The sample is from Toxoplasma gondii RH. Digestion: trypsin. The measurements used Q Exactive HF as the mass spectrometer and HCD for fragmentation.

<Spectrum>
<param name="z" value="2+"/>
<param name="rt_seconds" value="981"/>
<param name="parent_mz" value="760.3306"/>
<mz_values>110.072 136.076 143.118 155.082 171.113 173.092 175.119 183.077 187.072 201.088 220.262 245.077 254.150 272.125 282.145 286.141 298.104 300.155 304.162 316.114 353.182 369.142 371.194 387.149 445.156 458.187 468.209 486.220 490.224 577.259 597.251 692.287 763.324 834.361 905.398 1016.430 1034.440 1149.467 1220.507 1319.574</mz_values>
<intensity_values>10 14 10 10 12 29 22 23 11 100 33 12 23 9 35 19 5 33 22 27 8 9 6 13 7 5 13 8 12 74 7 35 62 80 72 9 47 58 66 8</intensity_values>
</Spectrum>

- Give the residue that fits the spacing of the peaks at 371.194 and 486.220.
  A gap of 115.026 fits aspartate (D), residue mass 115.027.

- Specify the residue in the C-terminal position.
  R = arginine.

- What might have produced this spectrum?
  {"EAVADEAAADSGEER": "99%"}

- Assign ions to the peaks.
  143.118: internal AV-CO | 171.113: internal AV | 173.092: a2 | 175.119: y1 | 183.077: b2-H2O | 187.072: internal AD | 201.088: b2 | 245.077: internal DE | 272.125: internal EAA | 282.145: b3-H2O | 286.141: internal VAD | 298.104: internal ADE-H2O | 300.155: b3 | 304.162: y2 | 316.114: internal ADE | 353.182: b4-H2O | 371.194: b4 | 468.209: b5-H2O | 486.220: b5 | 490.224: y4 | 577.259: y5 | 597.251: b6-H2O | 692.287: y6 | 763.324: y7 | 834.361: y8 | 905.398: y9 | 1016.430: y10-H2O | 1034.440: y10 | 1149.467: y11 | 1220.507: y12 | 1319.574: y13

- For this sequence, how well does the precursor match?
  From the calculated m/z, 760.3290, an error of +2.1 ppm follows.

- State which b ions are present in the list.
  b2, b3, b4 and b5.